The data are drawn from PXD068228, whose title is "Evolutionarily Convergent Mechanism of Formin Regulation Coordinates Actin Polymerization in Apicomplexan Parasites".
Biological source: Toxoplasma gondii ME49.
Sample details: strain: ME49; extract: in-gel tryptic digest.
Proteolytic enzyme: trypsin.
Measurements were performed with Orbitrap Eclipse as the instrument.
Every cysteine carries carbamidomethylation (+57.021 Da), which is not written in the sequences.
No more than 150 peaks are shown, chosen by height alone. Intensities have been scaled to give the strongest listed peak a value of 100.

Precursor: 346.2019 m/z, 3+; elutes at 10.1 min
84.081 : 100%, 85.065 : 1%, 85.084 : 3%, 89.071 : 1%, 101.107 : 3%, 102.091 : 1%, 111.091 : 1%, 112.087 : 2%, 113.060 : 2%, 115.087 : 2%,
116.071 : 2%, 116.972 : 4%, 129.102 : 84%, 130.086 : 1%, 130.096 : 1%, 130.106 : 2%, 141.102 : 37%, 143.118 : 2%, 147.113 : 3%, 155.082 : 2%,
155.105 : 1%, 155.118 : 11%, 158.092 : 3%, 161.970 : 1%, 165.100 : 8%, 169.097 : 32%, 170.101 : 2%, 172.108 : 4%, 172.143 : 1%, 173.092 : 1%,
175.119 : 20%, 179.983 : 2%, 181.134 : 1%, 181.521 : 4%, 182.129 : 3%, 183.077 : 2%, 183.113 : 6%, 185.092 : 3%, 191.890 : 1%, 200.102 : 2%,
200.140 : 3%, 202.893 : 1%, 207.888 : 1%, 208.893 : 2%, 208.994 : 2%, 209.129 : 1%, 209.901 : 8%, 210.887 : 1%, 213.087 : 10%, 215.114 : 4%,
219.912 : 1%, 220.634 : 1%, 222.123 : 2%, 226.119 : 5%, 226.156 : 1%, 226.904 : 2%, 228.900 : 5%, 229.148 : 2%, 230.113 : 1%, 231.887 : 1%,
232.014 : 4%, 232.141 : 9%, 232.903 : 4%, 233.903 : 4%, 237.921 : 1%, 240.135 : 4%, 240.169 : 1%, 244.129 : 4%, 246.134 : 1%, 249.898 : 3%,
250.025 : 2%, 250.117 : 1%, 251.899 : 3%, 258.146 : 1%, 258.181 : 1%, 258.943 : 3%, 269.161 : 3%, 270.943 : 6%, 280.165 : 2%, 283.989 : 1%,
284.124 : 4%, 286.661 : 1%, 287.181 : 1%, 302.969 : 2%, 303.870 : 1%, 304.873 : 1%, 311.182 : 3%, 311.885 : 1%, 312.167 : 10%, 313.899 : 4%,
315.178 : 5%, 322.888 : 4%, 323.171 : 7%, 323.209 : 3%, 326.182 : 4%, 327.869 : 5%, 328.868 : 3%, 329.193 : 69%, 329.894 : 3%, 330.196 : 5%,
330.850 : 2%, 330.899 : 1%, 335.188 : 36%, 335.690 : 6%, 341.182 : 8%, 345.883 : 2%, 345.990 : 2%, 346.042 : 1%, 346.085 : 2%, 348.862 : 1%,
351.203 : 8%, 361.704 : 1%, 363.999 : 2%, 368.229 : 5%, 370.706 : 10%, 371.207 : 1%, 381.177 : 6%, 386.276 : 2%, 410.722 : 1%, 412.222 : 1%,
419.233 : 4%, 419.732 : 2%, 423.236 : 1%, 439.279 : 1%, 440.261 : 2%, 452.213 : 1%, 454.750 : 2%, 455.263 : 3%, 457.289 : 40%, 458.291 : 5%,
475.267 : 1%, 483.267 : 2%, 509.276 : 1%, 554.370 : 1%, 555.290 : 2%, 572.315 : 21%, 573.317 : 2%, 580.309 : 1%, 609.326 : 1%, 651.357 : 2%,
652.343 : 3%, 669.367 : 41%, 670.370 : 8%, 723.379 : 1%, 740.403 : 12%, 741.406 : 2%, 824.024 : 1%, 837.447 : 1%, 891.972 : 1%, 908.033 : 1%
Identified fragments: 84.081 imm. K-NH3; 85.084 imm. K-NH3 13C; 101.107 a1; 112.087 imm. R-NH3; 141.102 internal-AP-CO; 155.082 internal-PG; 158.092 y1-NH3; 165.100 y3++; 169.097 internal-AP; 170.101 internal-AP 13C; 172.143 a2; 175.119 y1; 182.129 b2-H2O; 183.113 b2-NH3; 185.092 internal-PD-CO; 200.140 b2; 213.087 internal-PD; 215.114 y2-NH3; 220.634 y4-NH3++; 226.156 internal-KP; 229.148 y4++; 232.141 y2; 240.135 internal-APA; 244.129 internal-DK; 280.165 b3-NH3; 284.124 internal-APD; 286.661 y5++; 311.182 y3-H2O; 312.167 y3-NH3; 326.182 y6-H2O++; 329.193 y3; 330.196 y3 13C; 335.188 y6++; 335.690 y6++ 13C; 341.182 internal-PDK; 351.203 b4-NH3; 361.704 y7-H2O++; 368.229 b4; 370.706 y7++; 371.207 y7++ 13C; 381.177 internal-PAPD; 410.722 y8-NH3++; 412.222 internal-APDK; 419.233 y8++; 419.732 y8++ 13C; 439.279 y4-H2O; 440.261 y4-NH3; 454.750 y9++; 457.289 y4; 458.291 y4 13C; 555.290 y5-NH3; 572.315 y5; 573.317 y5 13C; 580.309 b6; 651.357 y6-H2O; 652.343 y6-NH3; 669.367 y6; 670.370 y6 13C; 723.379 y7-NH3; 740.403 y7; 741.406 y7 13C
Sequence: KAPAPDKPGR (confidence 99%)
PTMs: none | Elemental formula: C45H77N15O13 | Monoisotopic mass: 1035.5825 Da | Mass error: +1.3 ppm | Backbone bonds with an ion: 9 of 9 | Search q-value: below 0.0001 | Source protein: Ribosomal L1p/L10e family protein (TGME49_314750, A0A125YLK2) | Protein positions: 44-53 | Protein's organism: Toxoplasma gondii | Order not shown by the fragments: none